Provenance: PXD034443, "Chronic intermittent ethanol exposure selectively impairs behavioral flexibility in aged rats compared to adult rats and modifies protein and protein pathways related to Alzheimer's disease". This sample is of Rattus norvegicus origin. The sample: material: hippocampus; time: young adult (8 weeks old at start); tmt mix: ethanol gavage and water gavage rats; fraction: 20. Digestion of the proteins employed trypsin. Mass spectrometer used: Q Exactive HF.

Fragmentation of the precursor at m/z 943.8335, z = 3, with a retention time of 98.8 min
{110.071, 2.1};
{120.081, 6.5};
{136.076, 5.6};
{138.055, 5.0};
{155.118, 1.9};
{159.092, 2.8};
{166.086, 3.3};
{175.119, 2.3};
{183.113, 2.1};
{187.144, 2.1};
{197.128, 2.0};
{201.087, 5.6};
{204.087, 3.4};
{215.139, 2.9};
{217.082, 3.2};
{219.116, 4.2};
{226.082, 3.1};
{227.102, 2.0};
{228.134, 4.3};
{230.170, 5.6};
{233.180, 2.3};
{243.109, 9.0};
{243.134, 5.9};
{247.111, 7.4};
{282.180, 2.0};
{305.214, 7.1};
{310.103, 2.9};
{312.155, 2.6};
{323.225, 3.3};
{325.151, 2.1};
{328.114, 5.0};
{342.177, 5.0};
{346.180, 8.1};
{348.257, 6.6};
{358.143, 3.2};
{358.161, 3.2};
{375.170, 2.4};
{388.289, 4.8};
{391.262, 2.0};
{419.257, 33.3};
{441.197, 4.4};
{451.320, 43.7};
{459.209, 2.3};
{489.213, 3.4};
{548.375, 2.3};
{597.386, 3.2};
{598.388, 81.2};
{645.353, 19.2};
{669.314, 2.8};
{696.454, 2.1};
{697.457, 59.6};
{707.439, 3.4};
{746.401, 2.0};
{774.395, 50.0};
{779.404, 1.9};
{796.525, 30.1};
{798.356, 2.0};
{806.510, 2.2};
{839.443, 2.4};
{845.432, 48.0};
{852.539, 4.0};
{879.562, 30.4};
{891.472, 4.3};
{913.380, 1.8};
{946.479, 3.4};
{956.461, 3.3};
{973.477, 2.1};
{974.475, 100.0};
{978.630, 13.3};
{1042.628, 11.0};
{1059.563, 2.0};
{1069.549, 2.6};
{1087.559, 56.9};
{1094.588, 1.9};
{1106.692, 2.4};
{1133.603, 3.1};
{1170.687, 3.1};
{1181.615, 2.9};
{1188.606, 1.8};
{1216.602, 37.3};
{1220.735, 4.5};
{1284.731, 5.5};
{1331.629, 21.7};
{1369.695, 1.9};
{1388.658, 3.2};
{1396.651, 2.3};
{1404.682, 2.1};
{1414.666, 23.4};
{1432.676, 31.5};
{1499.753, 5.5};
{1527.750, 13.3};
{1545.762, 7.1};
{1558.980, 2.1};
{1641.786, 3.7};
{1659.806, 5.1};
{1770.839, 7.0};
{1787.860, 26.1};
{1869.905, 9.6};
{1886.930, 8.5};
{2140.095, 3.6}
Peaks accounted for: 974.48 = b6+ | 598.39 = y2+ | 697.46 = y3+ | 1087.56 = b7+ | 774.40 = b4+ | 845.43 = b5+ | 451.32 = y1+ | 1216.60 = b8+ | 419.26 = b1+ | 1432.68 = b10+ | 879.56 = y5-CH4SO+ | 796.53 = y4+ | 1787.86 = b13+ | 1414.67 = b10-H2O+ | 1331.63 = b9+ | 645.35 = b3+ | 978.63 = y6-CH4SO+ | 1527.75 = b11-H2O+ | 1042.63 = y6+ | 1869.91 = b14-NH3+ | 243.11 = internal NQ | 1886.93 = b14+ | 346.18 = internal VM(+15.99)V | 247.11 = internal VM(+15.99) | 1545.76 = b11+ | 305.21 = tag ion | 1770.84 = b13-NH3+ | 120.08 = Imm-F | 243.13 = internal EL | 201.09 = internal EA | 1284.73 = y8+ | 1659.81 = b12+ | 342.18 = internal NQV | 1220.74 = y8-CH4SO+ | 228.13 = internal LN | 219.12 = internal VM(+15.99)-CO | 1641.79 = b12-H2O+ | 489.21 = internal NQVM(+15.99) | 946.48 = a6+ | 956.46 = b6-H2O+ | 217.08 = internal DT | 358.16 = internal LED | 1170.69 = y7+ | 215.14 = internal TL | 1069.55 = b7-H2O+ | 1106.69 = y7-CH4SO+ | 375.17 = internal QVM(+15.99) | 459.21 = internal LEDT | 187.14 = internal TL-CO | 1404.68 = a10+ | 197.13 = internal TL-H2O | 391.26 = a1+ | 227.10 = internal PE | 746.40 = a4+ | 1059.56 = a7+ | 1188.61 = a8+
Potential peptides: {"(+304.21)-NPEEAELEDTLNQVM(+15.99)VVFK(+304.21)": "99%"}
Modifications: a TMTpro tag on the N-terminus, oxidation on M15 and a TMTpro tag on K19
Mass error: +0.8 ppm
Explained intensity: 87%
Bonds covered: 17 of 18
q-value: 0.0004
Protein's organism: Rattus norvegicus
Residues whose order the peaks leave open: P2-E3